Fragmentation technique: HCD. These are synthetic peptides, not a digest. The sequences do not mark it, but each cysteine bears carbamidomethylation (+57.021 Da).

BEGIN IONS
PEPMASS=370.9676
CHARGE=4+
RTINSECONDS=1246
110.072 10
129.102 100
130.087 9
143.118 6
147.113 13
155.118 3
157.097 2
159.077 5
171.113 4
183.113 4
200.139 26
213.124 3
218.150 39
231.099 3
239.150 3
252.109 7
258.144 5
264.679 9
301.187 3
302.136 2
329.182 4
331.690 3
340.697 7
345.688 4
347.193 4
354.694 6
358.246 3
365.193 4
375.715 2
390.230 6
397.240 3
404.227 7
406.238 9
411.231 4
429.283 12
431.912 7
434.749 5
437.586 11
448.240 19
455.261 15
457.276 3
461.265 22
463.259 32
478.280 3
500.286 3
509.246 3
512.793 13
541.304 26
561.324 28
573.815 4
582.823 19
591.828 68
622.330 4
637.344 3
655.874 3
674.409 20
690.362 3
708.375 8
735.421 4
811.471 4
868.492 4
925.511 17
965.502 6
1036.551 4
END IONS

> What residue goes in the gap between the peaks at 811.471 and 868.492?
Here the gap is 57.021, a match for glycine (G) with its residue mass of 57.021.

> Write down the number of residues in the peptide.
Peptide length = 15 residues.

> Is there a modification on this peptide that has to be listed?
The answer is no.

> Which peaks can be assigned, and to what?
imm. H 110.072, y1-H2O 129.102, y1-NH3 130.087, a2 143.118, y1 147.113, internal GV 157.097, internal TG 159.077, b2 171.113, y2-H2O 200.139, y2 218.150, internal TE 231.099, internal GGH 252.109, internal TGV 258.144, internal AKT 301.187, internal TEA 302.136, y3-H2O 329.182, y3 347.193, internal GGHL 365.193, b9(2+) 404.227, y7(2+) 406.238, a5 429.283, y8(2+) 434.749, y13(3+) 437.586, y4 448.240, b5 457.276, y14(3+) 461.265, y9(2+) 463.259, y10(2+) 512.793, y11(2+) 541.304, y5 561.324, y12-H2O(2+) 582.823, y12(2+) 591.828, y13(2+) 655.874, y6 674.409, y7 811.471, y8 868.492, y9 925.511

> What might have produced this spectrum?
VAKTGVGGHLLTEAK
Confidence: 0.99
Runners-up: none found

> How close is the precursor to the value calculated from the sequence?
The m/z should be 370.9675 in theory, so the error is +0.2 ppm.